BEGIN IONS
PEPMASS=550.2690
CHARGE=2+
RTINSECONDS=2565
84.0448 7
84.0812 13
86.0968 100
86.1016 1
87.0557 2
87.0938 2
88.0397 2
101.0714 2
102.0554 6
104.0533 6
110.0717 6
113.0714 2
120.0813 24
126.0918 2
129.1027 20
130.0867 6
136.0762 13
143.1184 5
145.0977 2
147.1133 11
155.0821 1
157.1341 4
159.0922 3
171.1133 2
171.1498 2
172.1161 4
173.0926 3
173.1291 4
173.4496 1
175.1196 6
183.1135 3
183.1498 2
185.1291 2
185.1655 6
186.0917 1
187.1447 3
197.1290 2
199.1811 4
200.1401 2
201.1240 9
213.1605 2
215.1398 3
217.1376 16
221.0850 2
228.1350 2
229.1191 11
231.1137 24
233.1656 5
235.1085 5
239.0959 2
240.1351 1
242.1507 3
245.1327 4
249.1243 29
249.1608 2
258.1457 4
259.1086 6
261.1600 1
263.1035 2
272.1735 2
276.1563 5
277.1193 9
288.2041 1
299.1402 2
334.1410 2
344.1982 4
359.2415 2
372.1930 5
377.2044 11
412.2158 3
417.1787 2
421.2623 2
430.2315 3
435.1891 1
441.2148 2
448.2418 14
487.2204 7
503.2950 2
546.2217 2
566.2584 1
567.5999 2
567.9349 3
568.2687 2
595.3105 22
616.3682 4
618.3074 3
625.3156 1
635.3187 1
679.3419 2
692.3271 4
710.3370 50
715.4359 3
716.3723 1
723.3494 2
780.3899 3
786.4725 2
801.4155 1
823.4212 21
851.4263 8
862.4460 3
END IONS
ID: EFIDFATEK
Match confidence: 99%
Formula: C51H74N10O17
Theoretical neutral mass: 1098.5233 Da
Matched intensity: 66%
Bonds covered: 7 of 8
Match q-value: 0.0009
Marked peaks: 147.1133 -> y(1), 276.1563 -> y(2), 377.2044 -> y(3), 448.2418 -> y(4), 595.3105 -> y(5), 710.3370 -> y(6), 823.4212 -> y(7), 412.2158 -> y(7)^2+, 277.1193 -> b(2), 129.1027 -> y(1)-H2O, 130.0867 -> y(1)-NH3, 258.1457 -> y(2)-H2O, 430.2315 -> y(4)-H2O, 692.3271 -> y(6)-H2O, 259.1086 -> b(2)-H2O, 372.1930 -> b(3)-H2O, 487.2204 -> b(4)-H2O, 102.0554 -> a(1), 249.1243 -> a(2), 145.0977 -> internal AT-CO, 155.0821 -> internal AT-H2O, 173.0926 -> internal AT, 201.1240 -> internal ID-CO, 229.1191 -> internal ID, 233.1656 -> internal FI-CO, 235.1085 -> internal DF-CO, 261.1600 -> internal FI, 263.1035 -> internal DF, 334.1410 -> internal DFA, 435.1891 -> internal DFAT, 84.0448 -> imm. E-H2O, 84.0812 -> imm. K-NH3, 86.0968 -> imm. L/I, 88.0397 -> imm. D, 120.0813 -> imm. F

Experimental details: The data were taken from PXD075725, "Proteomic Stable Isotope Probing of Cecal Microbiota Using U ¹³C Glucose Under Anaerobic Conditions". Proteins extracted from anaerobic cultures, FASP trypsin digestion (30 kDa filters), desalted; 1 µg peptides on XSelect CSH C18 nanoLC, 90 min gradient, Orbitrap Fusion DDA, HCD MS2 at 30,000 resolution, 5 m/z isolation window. The digestion used trypsin. The instrument was Orbitrap Fusion Lumos, and the fragmentation method was HCD.